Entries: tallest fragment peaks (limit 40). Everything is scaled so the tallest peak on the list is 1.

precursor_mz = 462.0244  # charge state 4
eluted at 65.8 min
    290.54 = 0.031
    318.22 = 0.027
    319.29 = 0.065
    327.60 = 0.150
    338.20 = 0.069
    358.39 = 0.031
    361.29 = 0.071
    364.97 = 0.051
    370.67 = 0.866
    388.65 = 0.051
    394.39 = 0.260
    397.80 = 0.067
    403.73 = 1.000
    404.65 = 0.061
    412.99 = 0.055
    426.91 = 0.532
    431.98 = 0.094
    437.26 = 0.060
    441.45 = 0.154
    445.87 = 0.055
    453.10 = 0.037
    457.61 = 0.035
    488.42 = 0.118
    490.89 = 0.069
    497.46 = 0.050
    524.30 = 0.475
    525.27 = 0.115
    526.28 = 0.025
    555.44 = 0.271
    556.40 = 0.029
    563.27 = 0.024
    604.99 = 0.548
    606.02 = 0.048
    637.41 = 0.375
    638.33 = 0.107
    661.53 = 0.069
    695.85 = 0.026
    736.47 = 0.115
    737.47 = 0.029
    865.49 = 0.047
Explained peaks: y2 +YR 338.20; y3 +V 437.26; y4 +S 524.30; y5 +I 637.41; y5^2 319.29; y6 +V 736.47; y7 +E 865.49; b2^2 +[TMT6plex]-K[TMT6plex]Q 358.39; b3^2 +H 426.91; b4^2 +Q 490.89; b5^2 +E 555.44; b5^3 370.67; b6^2 +V 604.99; b6^3 403.73; b7^2 +I 661.53; b7^3 441.45; y8-H2O^2 488.42; y4+i 525.27; y5+i 638.33; y6+i 737.47
Sequences that fit:
1. [TMT6plex]-K[TMT6plex]QHQEVISVYR (confidence 0.99)
Modified residues: a TMT 6/10/11-plex tag on the N-terminus and a TMT 6/10/11-plex tag on K1 | Chemical formula: C77[13C]8H139N21[15N]2O22 | Calculated mass: 1844.0674 Da | Precursor mass error: +0.6 ppm | Bonds covered: 8 of 10 | Protein's organism: Homo sapiens | Observed mass: 1844.068 Da | Residues the ladder does not order: K1-Q2, Y10-R11

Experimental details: organism=Homo sapiens. Proteins were digested with trypsin. Spectra from Orbitrap Fusion, fragmentation method CID. Fragment tolerance: 0.5 m/z.